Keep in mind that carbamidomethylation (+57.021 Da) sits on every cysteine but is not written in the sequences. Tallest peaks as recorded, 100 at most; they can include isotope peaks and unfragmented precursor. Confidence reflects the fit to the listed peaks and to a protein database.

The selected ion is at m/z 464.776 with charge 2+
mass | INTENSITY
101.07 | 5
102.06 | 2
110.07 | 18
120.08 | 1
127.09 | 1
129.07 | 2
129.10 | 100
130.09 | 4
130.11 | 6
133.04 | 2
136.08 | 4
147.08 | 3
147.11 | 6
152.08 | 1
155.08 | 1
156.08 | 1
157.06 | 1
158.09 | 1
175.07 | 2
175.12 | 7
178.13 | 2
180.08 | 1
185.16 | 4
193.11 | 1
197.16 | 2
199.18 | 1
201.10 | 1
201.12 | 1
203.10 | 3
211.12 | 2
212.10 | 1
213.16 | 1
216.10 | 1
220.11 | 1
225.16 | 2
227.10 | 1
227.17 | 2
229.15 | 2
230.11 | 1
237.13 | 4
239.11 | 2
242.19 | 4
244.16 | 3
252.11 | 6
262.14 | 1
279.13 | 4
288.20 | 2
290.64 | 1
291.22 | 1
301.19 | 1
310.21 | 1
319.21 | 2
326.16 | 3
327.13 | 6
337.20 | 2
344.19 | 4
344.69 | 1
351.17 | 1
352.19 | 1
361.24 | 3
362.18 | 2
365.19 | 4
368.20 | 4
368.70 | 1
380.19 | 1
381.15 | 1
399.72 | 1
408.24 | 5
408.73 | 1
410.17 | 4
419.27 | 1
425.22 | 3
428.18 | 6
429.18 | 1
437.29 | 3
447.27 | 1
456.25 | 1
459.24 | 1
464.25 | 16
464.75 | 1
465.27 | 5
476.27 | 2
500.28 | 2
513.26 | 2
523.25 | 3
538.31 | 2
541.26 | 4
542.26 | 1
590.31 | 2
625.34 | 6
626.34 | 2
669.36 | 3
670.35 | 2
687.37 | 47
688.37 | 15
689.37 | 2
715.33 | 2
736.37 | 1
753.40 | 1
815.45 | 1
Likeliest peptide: IKPNDTIK
Est. probability: 99%
Chemical formula: C41H73N11O13
Calculated mass: 927.5389 Da
Explained intensity: 55%
Backbone bonds with an ion: 7 of 7
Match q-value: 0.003
Peptide ends: one end was not made by the enzyme
Residues whose order the peaks leave open: none
Annotation: 129.10 y1-H2O, 687.37 y6, 688.37 y6 M+1, 428.18 int(PNDT), 147.11 y1, 327.13 int(PND), 130.11 y1-H2O M+1, 408.24 y7++, 242.19 b2, 130.09 y1-NH3, 344.19 y6++, 541.26 int(PNDTI), 669.36 b6, 361.24 y3, 689.37 y6 M+2, 590.31 y5, 476.27 y4, 225.16 b2-NH3, 670.35 b6 M+1, 408.73 y7++ M+1, 815.45 y7, 344.69 y6++ M+1, 399.72 y7-NH3++, 459.24 y4-NH3, 542.26 int(PNDTI) M+1, 429.18 int(PNDT) M+1

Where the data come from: Derived from Arabidopsis thaliana. The sample: material: anthers; time: flower stage 12-15; genotype: QQS overexpression (35S:QQS-Flag); extract: anti-FLAG immunoprecipitation. The proteins underwent trypsin digestion. Mass spectrometer: LTQ. Fragmentation method: HCD.